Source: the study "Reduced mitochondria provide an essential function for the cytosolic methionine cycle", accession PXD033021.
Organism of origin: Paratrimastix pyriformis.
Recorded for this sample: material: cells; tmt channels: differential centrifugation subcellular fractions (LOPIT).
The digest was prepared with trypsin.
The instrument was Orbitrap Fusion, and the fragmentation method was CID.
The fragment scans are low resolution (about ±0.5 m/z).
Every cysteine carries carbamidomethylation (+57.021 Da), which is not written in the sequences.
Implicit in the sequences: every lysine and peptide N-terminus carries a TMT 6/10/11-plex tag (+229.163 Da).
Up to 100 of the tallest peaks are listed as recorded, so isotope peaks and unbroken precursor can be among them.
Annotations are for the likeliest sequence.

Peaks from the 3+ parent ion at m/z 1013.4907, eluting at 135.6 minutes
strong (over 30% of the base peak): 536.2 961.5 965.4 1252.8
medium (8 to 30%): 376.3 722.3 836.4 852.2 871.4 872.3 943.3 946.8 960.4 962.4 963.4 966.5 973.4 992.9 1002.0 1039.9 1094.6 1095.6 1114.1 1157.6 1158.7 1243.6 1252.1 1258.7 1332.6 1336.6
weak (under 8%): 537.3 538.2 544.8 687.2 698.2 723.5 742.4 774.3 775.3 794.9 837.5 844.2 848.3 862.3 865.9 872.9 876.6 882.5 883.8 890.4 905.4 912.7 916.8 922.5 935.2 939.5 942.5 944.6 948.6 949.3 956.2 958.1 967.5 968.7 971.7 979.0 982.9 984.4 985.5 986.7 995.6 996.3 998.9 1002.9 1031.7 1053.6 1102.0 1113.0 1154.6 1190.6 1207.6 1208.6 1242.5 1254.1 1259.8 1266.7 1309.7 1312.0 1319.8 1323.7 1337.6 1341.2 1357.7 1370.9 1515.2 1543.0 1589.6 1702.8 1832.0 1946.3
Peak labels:
- y1, 376.3
- y2, 536.2
- y3, 722.3
- y4, 836.4
- y5, 965.4
- y6, 1094.6
- y7, 1207.6
- y8, 1336.6
- y15^2+, 1039.9
- b5, 775.3
- b6, 862.3
- b7, 961.5
- b9, 1157.6
- b10, 1258.7
- b14, 1702.8
- b14^2+, 852.2
- b15, 1832.0
- b16^2+, 973.4
- b18^2+, 1102.0
- b20^2+, 1252.1
- y2 isotope, 537.3
- y4 isotope, 837.5
- b7 isotope, 962.4
- y5 isotope, 966.5
- b10 isotope, 1259.8
- y8 isotope, 1337.6
Peptide candidates: {"DLSDDSVPVTSEDLEIEENWCK": 0.99}
PTMs: only the fixed ones
Chemical formula: C124[13C]8H206N28[15N]2O49S
Theoretical neutral mass: 3037.4480 Da
Precursor mass error: +0.8 ppm
Intensity explained: 44%
From protein: C2 domain-containing protein (PAPYR_7348, A0ABQ8UD42)
Protein positions: 508-529
Species: Paratrimastix pyriformis
Precursor neutral mass: 3037.450 Da